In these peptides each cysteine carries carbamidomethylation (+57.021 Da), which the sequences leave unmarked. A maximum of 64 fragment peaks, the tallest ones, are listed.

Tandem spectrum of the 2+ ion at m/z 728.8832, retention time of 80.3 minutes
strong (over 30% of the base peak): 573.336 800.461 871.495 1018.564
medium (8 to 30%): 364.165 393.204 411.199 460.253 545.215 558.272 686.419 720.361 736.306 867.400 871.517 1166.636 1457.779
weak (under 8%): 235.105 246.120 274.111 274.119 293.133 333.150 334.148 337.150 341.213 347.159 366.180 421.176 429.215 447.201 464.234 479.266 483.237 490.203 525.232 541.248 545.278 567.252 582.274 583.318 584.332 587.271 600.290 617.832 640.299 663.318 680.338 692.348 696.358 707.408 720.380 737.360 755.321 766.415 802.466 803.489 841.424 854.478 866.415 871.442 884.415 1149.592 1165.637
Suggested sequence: FGSFFANILIDGR - confident
PTMs: none | Elemental formula: C69H101N17O18 | Share of listed intensity explained: 51% | Protein's organism: Flavobacterium johnsoniae | Precursor neutral mass: 1455.752 Da | Stretches of unproven order: F1-S3, I10-R13
Peak assignments: 460.253 (y4), 573.336 (y5), 686.419 (y6), 800.461 (y7), 871.495 (y8), 1018.564 (y9), 1165.637 (y10), 583.318 (y10++), 884.415 (b8), 854.478 (y8-NH3), 617.832 (y11-H2O++), 274.119 (b3-H2O), 866.415 (b8-H2O), 867.400 (b8-NH3), 720.361 (parent-NH3++), 366.180 (internal FFA)

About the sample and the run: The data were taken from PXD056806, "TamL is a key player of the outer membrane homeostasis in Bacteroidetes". Source organism: Flavobacterium johnsoniae. Recorded for this sample: medium: CYE medium. The protease here was trypsin. Measured on timsTOF Pro.